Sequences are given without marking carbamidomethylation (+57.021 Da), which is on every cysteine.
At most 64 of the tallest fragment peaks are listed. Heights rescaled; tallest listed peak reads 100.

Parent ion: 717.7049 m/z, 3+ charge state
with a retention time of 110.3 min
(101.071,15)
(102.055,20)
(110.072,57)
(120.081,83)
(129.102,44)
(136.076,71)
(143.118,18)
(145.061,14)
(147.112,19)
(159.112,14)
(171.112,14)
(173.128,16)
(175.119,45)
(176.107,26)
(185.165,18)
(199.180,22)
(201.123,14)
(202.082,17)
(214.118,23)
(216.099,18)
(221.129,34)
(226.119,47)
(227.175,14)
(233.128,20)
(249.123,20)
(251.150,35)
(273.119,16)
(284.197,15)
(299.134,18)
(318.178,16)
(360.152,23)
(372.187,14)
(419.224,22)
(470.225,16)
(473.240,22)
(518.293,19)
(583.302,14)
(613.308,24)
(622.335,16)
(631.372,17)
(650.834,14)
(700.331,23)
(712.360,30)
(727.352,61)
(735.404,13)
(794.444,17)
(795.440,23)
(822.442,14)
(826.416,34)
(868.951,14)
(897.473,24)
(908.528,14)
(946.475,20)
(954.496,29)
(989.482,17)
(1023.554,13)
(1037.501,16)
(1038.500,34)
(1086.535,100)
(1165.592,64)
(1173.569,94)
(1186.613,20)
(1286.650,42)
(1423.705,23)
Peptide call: GSVNSAVLHLSPYVNYQFR
Match probability: 99%
Mods: none
Error: +0.9 ppm
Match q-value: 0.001
From protein: Neurofascin (Nfasc, Q810U3)
Organism: Mus musculus
Precursor neutral mass: 2150.093 Da
Termini: one end was not made by the enzyme
Peaks accounted for: 101.071 imm. Q, 110.072 imm. H, 120.081 imm. F, 136.076 imm. Y, 143.118 internal AV-CO, 145.061 b2, 171.112 internal AV, 173.128 internal LS-CO, 175.119 y1, 201.123 internal LS, 202.082 internal NS, 214.118 internal VN, 226.119 b3-H2O, 251.150 internal LH, 273.119 internal NSA, 284.197 internal AVL, 372.187 internal VNSA, 613.308 y4, 712.360 y11++, 727.352 y5, 826.416 y6, 897.473 y15++, 954.496 y16++, 989.482 y7, 1086.535 y8, 1173.569 y9, 1286.650 y10, 1423.705 y11

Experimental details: The sample was obtained from Mus musculus. Conditions of this sample: genotype: wild type; material: forebrain; extract: integral membrane fraction (carbonate-extracted); time: adult. Digestion: trypsin.